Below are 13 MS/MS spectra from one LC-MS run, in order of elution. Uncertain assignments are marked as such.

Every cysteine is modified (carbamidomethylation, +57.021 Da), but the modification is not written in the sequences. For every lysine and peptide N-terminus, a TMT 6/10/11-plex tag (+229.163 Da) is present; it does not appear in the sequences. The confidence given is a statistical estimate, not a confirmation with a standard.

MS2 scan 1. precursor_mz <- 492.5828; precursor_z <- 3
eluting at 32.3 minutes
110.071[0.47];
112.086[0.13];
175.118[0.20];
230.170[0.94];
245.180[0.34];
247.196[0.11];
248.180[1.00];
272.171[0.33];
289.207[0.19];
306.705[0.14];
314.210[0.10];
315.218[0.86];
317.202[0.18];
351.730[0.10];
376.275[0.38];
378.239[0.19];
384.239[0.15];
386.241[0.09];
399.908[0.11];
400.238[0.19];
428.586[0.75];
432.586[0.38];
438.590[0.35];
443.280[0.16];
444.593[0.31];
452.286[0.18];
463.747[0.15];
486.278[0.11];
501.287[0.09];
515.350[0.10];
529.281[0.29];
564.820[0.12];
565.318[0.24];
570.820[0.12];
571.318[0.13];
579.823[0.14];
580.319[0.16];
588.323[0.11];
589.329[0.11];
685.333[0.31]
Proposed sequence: SM[+15.9949]ESS[+79.9663]PRK 65%; alternatively SM[+15.9949]ES[+79.9663]SPRK 20%
Measured neutral mass: 1474.727 Da
What each peak is (top candidate):
| m/z | ion |
|---|---|
| 376.28 | y1+ |
| 315.22 | y3++ |
| 317.20 | b1+ |
| 515.35 | y2-NH3+ |
| 306.71 | y3-NH3++ |
| 400.24 | b2-CH4SO+ |
| 529.28 | b3-CH4SO+ |
| 289.21 | a1+ |
| 112.09 | imm(R-NH3) |
| 230.17 | intact tag |

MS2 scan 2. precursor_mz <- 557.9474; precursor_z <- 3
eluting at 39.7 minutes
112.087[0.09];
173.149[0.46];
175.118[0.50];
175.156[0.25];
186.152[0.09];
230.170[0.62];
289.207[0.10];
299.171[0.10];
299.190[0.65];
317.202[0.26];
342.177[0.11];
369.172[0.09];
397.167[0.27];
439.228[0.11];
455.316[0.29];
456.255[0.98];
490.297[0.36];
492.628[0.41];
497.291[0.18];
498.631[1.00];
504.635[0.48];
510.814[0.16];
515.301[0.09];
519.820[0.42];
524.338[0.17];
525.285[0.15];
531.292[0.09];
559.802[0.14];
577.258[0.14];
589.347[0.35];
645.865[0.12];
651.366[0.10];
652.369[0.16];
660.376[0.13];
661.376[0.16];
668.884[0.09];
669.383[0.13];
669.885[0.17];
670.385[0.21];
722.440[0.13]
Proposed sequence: S[+79.9663]PTPKS[+79.9663]PPSR 95%
Bonds covered: 4 of 9
Measured neutral mass: 1670.820 Da
What each peak is:
| m/z | ion |
|---|---|
| 175.12 | y1+ |
| 456.26 | y4+ |
| 397.17 | b1+ |
| 525.29 | b5++ |
| 342.18 | y3-NH3+ |
| 439.23 | y4-NH3+ |
| 490.30 | y7-H3PO4++ |
| 589.35 | y9-H3PO4++ |
| 497.29 | b3-H3PO4+ |
| 577.26 | b3-H2O+ |
| 559.80 | b6-H3PO4++ |
| 369.17 | a1+ |
| 112.09 | imm(R-NH3) |
| 230.17 | intact tag |

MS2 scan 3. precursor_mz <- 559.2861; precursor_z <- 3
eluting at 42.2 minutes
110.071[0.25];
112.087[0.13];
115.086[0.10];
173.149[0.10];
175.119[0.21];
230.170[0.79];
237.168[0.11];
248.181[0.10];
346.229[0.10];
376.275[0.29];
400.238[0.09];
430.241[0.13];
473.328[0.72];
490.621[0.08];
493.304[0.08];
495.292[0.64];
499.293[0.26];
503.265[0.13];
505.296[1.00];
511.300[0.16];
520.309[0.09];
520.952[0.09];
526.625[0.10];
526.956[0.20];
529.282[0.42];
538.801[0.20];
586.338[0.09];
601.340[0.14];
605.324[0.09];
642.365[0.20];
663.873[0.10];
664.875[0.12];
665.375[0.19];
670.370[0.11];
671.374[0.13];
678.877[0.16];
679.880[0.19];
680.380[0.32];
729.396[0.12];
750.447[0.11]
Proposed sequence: M[+15.9949]SELS[+79.9663]SSRPK 40%; alternatively M[+15.9949]SELSS[+79.9663]SRPK 25%; alternatively M[+15.9949]SELSSS[+79.9663]RPK 20%
Measured neutral mass: 1674.836 Da
What each peak is (top candidate):
| m/z | ion |
|---|---|
| 376.28 | y1+ |
| 473.33 | y2+ |
| 237.17 | y2++ |
| 493.30 | y7-H3PO4++ |
| 601.34 | y9-H3PO4++ |
| 400.24 | b2-CH4SO+ |
| 529.28 | b3-CH4SO+ |
| 642.37 | b4-CH4SO+ |
| 526.63 | precursor-H3PO4+++ |
| 112.09 | imm(R-NH3) |
| 230.17 | intact tag |

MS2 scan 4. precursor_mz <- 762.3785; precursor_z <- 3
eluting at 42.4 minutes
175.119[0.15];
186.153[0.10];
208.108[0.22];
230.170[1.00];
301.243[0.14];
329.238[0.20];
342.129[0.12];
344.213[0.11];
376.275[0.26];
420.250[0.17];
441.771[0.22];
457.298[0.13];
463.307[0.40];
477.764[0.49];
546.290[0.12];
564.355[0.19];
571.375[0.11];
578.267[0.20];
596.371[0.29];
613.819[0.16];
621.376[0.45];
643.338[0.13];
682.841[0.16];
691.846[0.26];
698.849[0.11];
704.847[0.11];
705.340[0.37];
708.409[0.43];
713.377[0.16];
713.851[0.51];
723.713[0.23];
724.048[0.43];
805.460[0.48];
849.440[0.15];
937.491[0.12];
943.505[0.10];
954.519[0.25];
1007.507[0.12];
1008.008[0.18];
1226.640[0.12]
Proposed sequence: VQRPEDASGGSS[+79.9663]PSGTSK 80%; alternatively VQRPEDASGGS[+79.9663]SPSGTSK 15%
Measured neutral mass: 2284.114 Da
What each peak is (top candidate):
| m/z | ion |
|---|---|
| 376.28 | y1+ |
| 463.31 | y2+ |
| 564.36 | y3+ |
| 621.38 | y4+ |
| 708.41 | y5+ |
| 805.46 | y6+ |
| 329.24 | b1+ |
| 457.30 | b2+ |
| 420.25 | b5++ |
| 954.52 | b6+ |
| 477.76 | b6++ |
| 1226.64 | b10+ |
| 613.82 | b10++ |
| 578.27 | y10-H2O++ |
| 596.37 | b3-NH3+ |
| 937.49 | b6-NH3+ |
| 691.85 | b12-H3PO4++ |
| 301.24 | a1+ |
| 342.13 | internal PED |
| 230.17 | intact tag |

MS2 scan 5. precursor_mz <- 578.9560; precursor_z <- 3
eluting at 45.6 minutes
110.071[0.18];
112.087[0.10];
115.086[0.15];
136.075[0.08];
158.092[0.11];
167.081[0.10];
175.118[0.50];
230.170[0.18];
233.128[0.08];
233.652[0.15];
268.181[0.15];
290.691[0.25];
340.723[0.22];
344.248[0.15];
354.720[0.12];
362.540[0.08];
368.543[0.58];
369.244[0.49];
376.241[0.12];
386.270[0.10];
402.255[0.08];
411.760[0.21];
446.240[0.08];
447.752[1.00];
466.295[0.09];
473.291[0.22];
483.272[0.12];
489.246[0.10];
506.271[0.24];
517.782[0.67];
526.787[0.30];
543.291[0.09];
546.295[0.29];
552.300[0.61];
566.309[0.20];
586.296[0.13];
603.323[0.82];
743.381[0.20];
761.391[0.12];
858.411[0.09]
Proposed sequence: RPPQADAS[+79.9663]PPYAR 99%
Bonds covered: 8 of 12
Measured neutral mass: 1733.846 Da
What each peak is:
| m/z | ion |
|---|---|
| 175.12 | y1+ |
| 506.27 | y4+ |
| 603.32 | y5+ |
| 386.27 | b1+ |
| 290.69 | b3++ |
| 354.72 | b4++ |
| 447.75 | b6++ |
| 483.27 | b7++ |
| 158.09 | y1-NH3+ |
| 489.25 | y4-NH3+ |
| 586.30 | y5-NH3+ |
| 743.38 | y7-H3PO4+ |
| 858.41 | y8-H3PO4+ |
| 466.30 | b2-NH3+ |
| 233.65 | b2-NH3++ |
| 517.78 | b8-H3PO4++ |
| 566.31 | b9-H3PO4++ |
| 546.30 | precursor-H3PO4+++ |
| 112.09 | imm(R-NH3) |
| 136.08 | imm(Y) |
| 230.17 | intact tag |

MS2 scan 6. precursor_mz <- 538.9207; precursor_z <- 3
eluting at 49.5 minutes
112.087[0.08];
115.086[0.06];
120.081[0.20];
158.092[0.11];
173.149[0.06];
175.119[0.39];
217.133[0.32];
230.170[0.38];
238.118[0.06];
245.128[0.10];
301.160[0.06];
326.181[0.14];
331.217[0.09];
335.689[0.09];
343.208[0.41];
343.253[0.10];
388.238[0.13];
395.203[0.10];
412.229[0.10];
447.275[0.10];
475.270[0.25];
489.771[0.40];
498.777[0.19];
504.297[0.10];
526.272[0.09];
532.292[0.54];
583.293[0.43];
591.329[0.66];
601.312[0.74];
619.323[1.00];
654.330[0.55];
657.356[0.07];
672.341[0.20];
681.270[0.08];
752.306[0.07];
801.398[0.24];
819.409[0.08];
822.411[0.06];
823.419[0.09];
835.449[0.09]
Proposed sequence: TGSGSPFAGNS[+79.9663]PAR 99%
Bonds covered: 9 of 13
Measured neutral mass: 1613.740 Da
What each peak is:
| m/z | ion |
|---|---|
| 175.12 | y1+ |
| 343.21 | y3+ |
| 681.27 | y6+ |
| 752.31 | y7+ |
| 331.22 | b1+ |
| 388.24 | b2+ |
| 475.27 | b3+ |
| 532.29 | b4+ |
| 619.32 | b5+ |
| 158.09 | y1-NH3+ |
| 326.18 | y3-NH3+ |
| 412.23 | y4-H3PO4+ |
| 526.27 | y5-H3PO4+ |
| 583.29 | y6-H3PO4+ |
| 654.33 | y7-H3PO4+ |
| 801.40 | y8-H3PO4+ |
| 601.31 | b5-H2O+ |
| 447.28 | a3+ |
| 504.30 | a4+ |
| 591.33 | a5+ |
| 217.13 | internal PF-CO |
| 245.13 | internal PF |
| 112.09 | imm(R-NH3) |
| 120.08 | imm(F) |
| 230.17 | intact tag |

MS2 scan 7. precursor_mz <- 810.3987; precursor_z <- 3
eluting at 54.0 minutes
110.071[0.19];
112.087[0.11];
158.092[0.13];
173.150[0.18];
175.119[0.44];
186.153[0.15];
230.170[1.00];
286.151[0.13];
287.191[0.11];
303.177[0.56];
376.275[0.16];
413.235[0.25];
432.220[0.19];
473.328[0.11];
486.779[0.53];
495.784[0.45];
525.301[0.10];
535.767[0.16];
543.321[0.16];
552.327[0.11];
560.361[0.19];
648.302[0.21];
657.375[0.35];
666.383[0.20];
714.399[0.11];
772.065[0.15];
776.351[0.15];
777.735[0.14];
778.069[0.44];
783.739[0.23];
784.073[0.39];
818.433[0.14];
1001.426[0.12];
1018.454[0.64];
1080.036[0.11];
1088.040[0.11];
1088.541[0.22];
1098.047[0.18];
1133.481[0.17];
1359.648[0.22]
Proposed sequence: GGS[+79.9663]SKDLLDNQSQEEQR 90%; alternatively GGSS[+79.9663]KDLLDNQSQEEQR 10%
Bonds covered: 8 of 16
Measured neutral mass: 2428.174 Da
What each peak is (top candidate):
| m/z | ion |
|---|---|
| 175.12 | y1+ |
| 303.18 | y2+ |
| 432.22 | y3+ |
| 776.35 | y6+ |
| 1018.45 | y8+ |
| 1133.48 | y9+ |
| 1359.65 | y11+ |
| 287.19 | b1+ |
| 535.77 | b6++ |
| 158.09 | y1-NH3+ |
| 286.15 | y2-NH3+ |
| 1001.43 | y8-NH3+ |
| 413.24 | b3-H3PO4+ |
| 486.78 | b6-H3PO4++ |
| 543.32 | b7-H3PO4++ |
| 657.38 | b9-H3PO4++ |
| 714.40 | b10-H3PO4++ |
| 777.74 | precursor-H3PO4+++ |
| 112.09 | imm(R-NH3) |
| 230.17 | intact tag |

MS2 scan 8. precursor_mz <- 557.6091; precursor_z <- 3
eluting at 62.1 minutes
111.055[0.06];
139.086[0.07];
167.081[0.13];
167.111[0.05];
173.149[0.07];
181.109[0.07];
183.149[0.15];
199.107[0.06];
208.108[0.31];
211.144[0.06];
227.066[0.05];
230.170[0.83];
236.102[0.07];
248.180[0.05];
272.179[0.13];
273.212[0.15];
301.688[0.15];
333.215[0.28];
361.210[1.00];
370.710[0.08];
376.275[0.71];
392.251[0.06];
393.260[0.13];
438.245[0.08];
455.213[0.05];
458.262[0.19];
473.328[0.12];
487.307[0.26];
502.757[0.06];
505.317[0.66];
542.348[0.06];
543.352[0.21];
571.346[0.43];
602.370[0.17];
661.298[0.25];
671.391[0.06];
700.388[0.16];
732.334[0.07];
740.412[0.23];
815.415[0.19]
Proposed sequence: MPIEDSS[+79.9663]PEK 90%; alternatively MPIEDS[+79.9663]SPEK 10%
Bonds covered: 8 of 9
Measured neutral mass: 1669.805 Da
What each peak is (top candidate):
| m/z | ion |
|---|---|
| 376.28 | y1+ |
| 505.32 | y2+ |
| 602.37 | y3+ |
| 301.69 | y3++ |
| 361.21 | b1+ |
| 458.26 | b2+ |
| 571.35 | b3+ |
| 700.39 | b4+ |
| 815.42 | b5+ |
| 487.31 | y2-H2O+ |
| 671.39 | y4-H3PO4+ |
| 333.22 | a1+ |
| 543.35 | a3+ |
| 183.15 | internal PI-CO |
| 211.14 | internal PI |
| 455.21 | internal PIED |
| 230.17 | intact tag |

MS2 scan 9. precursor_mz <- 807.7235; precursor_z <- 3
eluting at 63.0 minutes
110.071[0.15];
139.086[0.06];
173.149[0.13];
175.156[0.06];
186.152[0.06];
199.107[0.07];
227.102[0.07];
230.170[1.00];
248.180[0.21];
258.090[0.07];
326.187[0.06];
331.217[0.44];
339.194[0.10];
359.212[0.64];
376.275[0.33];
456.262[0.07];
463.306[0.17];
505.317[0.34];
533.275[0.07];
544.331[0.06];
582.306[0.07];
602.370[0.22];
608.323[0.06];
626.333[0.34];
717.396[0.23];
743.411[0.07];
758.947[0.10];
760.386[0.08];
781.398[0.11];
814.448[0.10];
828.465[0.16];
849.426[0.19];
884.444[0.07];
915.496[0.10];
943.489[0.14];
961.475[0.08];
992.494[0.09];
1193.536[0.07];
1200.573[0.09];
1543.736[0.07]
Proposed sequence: EPTS[+79.9663]PPFRPCPEPDEK 90%; alternatively EPT[+79.9663]SPPFRPCPEPDEK 10%
Bonds covered: 8 of 15
Measured neutral mass: 2420.149 Da
What each peak is (top candidate):
| m/z | ion |
|---|---|
| 376.28 | y1+ |
| 505.32 | y2+ |
| 717.40 | y4+ |
| 943.49 | y6+ |
| 1200.57 | y8+ |
| 849.43 | y12++ |
| 359.21 | b1+ |
| 456.26 | b2+ |
| 626.33 | b4-H3PO4+ |
| 331.22 | a1+ |
| 199.11 | internal PT |
| 227.10 | internal PE |
| 258.09 | internal PC |
| 230.17 | intact tag |

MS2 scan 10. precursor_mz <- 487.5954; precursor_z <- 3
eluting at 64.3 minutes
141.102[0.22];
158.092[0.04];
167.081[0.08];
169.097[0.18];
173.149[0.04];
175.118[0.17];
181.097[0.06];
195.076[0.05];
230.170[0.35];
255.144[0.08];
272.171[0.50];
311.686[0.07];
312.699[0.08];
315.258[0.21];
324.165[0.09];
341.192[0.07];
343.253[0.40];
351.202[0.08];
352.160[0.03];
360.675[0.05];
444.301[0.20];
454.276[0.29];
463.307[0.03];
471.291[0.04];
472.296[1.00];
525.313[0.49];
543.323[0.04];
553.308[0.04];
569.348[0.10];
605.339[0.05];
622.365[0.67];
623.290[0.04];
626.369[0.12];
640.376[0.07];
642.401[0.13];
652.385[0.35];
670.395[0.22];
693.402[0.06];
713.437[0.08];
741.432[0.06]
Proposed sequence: LEPTAPALS[+79.9663]PR 99%
Bonds covered: 8 of 10
Measured neutral mass: 1459.764 Da
What each peak is:
| m/z | ion |
|---|---|
| 175.12 | y1+ |
| 272.17 | y2+ |
| 623.29 | y5+ |
| 360.68 | y6++ |
| 343.25 | b1+ |
| 472.30 | b2+ |
| 569.35 | b3+ |
| 670.40 | b4+ |
| 741.43 | b5+ |
| 158.09 | y1-NH3+ |
| 255.14 | y2-NH3+ |
| 341.19 | y3-H3PO4+ |
| 454.28 | y4-H3PO4+ |
| 525.31 | y5-H3PO4+ |
| 622.37 | y6-H3PO4+ |
| 311.69 | y6-H3PO4++ |
| 352.16 | y6-NH3++ |
| 693.40 | y7-H3PO4+ |
| 652.39 | b4-H2O+ |
| 315.26 | a1+ |
| 444.30 | a2+ |
| 642.40 | a4+ |
| 713.44 | a5+ |
| 141.10 | internal AP-CO |
| 169.10 | internal AP |
| 230.17 | intact tag |

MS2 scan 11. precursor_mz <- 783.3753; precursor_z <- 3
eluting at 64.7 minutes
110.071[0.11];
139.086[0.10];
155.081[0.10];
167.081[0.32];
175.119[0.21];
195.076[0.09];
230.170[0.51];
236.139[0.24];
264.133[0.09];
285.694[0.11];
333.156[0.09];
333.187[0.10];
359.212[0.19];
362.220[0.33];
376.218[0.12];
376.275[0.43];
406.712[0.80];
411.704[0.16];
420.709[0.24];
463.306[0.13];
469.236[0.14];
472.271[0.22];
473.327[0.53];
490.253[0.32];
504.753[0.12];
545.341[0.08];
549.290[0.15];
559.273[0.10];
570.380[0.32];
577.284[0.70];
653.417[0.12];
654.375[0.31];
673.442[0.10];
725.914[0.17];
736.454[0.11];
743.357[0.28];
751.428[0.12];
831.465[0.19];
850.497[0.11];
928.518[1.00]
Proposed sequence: EMSPS[+79.9663]PPAAQDPGGTALVSAR 90%
Bonds covered: 8 of 20
Measured neutral mass: 2347.104 Da
What each peak is:
| m/z | ion |
|---|---|
| 175.12 | y1+ |
| 333.19 | y3+ |
| 545.34 | y5+ |
| 831.47 | y9+ |
| 928.52 | y10+ |
| 359.21 | b1+ |
| 490.25 | b2+ |
| 577.28 | b3+ |
| 559.27 | b3-H2O+ |
| 743.36 | b5-H3PO4+ |
| 549.29 | a3+ |
| 230.17 | intact tag |

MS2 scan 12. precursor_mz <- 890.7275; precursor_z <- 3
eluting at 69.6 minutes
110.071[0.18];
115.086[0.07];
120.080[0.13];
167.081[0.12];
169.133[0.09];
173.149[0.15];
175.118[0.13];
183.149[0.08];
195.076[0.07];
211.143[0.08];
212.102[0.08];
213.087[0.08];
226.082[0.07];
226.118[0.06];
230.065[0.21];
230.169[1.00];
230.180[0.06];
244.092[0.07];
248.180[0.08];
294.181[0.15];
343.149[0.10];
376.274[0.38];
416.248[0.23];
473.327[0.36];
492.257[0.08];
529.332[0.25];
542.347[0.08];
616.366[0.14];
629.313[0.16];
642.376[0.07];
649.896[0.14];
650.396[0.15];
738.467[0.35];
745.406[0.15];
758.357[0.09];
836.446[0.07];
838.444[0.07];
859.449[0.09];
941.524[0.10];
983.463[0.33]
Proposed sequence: WISENQDSADVDPQEHS[+79.9663]FTR 60%; alternatively WISENQDSADVDPQEHSFT[+79.9663]R 40%
Measured neutral mass: 2669.161 Da
What each peak is (top candidate):
| m/z | ion |
|---|---|
| 175.12 | y1+ |
| 416.25 | b1+ |
| 529.33 | b2+ |
| 616.37 | b3+ |
| 745.41 | b4+ |
| 859.45 | b5+ |
| 492.26 | y4-H3PO4+ |
| 629.31 | y5-H3PO4+ |
| 758.36 | y6-H3PO4+ |
| 983.46 | y8-H3PO4+ |
| 110.07 | imm(H) |
| 120.08 | imm(F) |
| 230.17 | intact tag |

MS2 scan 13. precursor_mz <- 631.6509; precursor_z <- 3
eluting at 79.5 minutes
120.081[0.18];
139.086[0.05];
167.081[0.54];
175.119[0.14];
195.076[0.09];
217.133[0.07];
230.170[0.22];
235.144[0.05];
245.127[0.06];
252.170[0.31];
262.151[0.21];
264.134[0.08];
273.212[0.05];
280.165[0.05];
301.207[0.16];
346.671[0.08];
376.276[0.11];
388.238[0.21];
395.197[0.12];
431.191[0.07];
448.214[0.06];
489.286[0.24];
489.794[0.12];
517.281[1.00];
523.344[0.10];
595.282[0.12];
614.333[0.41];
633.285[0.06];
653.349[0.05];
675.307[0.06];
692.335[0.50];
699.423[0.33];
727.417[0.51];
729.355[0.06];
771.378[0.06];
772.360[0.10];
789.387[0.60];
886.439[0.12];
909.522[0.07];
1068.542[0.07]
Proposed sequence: ASEPLLS[+79.9663]PPPFGESR 99%
Bonds covered: 12 of 14
Measured neutral mass: 1891.931 Da
What each peak is:
| m/z | ion |
|---|---|
| 175.12 | y1+ |
| 262.15 | y2+ |
| 448.21 | y4+ |
| 595.28 | y5+ |
| 692.34 | y6+ |
| 346.67 | y6++ |
| 789.39 | y7+ |
| 395.20 | y7++ |
| 886.44 | y8+ |
| 301.21 | b1+ |
| 388.24 | b2+ |
| 517.28 | b3+ |
| 614.33 | b4+ |
| 727.42 | b5+ |
| 245.13 | y2-NH3+ |
| 431.19 | y4-NH3+ |
| 675.31 | y6-NH3+ |
| 771.38 | y7-H2O+ |
| 772.36 | y7-NH3+ |
| 1068.54 | y10-H3PO4+ |
| 909.52 | b7-H3PO4+ |
| 273.21 | a1+ |
| 489.29 | a3+ |
| 699.42 | a5+ |
| 120.08 | imm(F) |
| 230.17 | intact tag |

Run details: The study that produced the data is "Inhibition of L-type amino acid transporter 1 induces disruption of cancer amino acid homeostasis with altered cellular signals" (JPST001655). Sample from Homo sapiens. Sample details: material: biliary tract cancer cells; strain: KKU-100; time: 15 min; extract: Fe(III)-IMAC phosphopeptide enrichment. The enzyme used for digestion was trypsin. MS used: Q Exactive.